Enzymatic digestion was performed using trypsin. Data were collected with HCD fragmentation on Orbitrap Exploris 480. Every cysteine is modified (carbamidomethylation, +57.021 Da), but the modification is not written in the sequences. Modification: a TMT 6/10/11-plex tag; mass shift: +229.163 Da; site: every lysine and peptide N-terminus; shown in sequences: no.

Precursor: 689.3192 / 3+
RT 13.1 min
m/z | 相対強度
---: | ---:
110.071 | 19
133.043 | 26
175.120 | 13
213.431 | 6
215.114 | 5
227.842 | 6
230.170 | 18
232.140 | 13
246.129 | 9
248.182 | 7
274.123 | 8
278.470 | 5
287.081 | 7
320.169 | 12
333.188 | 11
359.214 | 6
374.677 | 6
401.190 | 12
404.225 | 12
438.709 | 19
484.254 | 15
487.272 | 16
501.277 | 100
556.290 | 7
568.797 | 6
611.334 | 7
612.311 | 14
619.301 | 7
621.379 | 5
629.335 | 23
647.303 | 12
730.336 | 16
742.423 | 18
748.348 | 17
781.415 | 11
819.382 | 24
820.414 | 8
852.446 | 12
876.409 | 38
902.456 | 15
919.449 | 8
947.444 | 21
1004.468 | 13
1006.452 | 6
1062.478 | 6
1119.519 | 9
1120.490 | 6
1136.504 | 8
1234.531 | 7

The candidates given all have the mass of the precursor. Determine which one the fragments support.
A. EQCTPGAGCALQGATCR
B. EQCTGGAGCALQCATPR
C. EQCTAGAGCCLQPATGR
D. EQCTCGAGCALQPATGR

Final answer: C, EQCTAGAGCCLQPATGR. For the b and y ions, the match counts are 5 for A, 5 for B, 17 for C and 11 for D.

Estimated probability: 99%
Ions assigned:
175.120 y1
232.140 y2
333.188 y3
404.225 y4
501.277 y5
629.335 y6
742.423 y7
902.456 y8
1062.478 y9
359.214 b1
487.272 b2
647.303 b3
748.348 b4
819.382 b5
876.409 b6
947.444 b7
1004.468 b8
215.114 y2-17
484.254 y5-17
612.311 y6-17
730.336 b4-18
619.301 a3
919.449 a7
246.129 int. CL-28
274.123 int. CL
133.043 C(cam) immonium
230.170 cleaved tag